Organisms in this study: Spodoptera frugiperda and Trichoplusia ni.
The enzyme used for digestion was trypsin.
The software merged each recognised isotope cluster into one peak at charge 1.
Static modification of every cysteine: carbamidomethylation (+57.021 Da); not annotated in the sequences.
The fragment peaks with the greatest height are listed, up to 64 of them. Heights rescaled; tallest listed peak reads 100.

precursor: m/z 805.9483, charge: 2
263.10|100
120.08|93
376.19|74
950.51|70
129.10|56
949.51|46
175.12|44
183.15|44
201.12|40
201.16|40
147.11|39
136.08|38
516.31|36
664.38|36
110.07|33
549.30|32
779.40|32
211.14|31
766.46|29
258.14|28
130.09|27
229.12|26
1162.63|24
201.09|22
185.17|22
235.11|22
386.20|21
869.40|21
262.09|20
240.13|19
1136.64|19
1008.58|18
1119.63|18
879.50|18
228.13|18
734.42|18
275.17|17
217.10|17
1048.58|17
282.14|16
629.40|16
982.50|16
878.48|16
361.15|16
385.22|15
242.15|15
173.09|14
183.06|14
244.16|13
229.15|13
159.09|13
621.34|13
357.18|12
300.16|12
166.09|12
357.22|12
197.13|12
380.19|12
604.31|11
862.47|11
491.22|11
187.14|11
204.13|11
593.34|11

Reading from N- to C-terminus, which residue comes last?
Lysine (K)

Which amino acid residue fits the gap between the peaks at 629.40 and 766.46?
Spacing 137.06 -> histidine (H), residue mass 137.06.

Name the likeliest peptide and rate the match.
* FDLVQELHILQQK, 99%

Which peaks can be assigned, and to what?
110.07	imm H
120.08	imm F
129.10	y1-H2O
130.09	y1-NH3
147.11	y1
235.11	a2
258.14	y2-NH3
263.10	b2
275.17	y2
357.18	VQE internal
376.19	b3
380.19	ELH internal
385.22	y3-H2O
386.20	y3-NH3
516.31	y4
629.40	y5
766.46	y6
982.50	b8
1008.58	y8
1136.64	y9

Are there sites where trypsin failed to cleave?
No.

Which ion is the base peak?
The peak at m/z 263.10 is assigned to b2, which represents the first 2 residues (FD), charge 1+.

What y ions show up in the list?
y1, y2, y4, y5, y6, y8 and y9.

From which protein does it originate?
Protein lava lamp-like (LOC118263635, A0A9R0CWJ0, Spodoptera frugiperda), residues 664 to 676 (other genes whose proteins hold it: 1).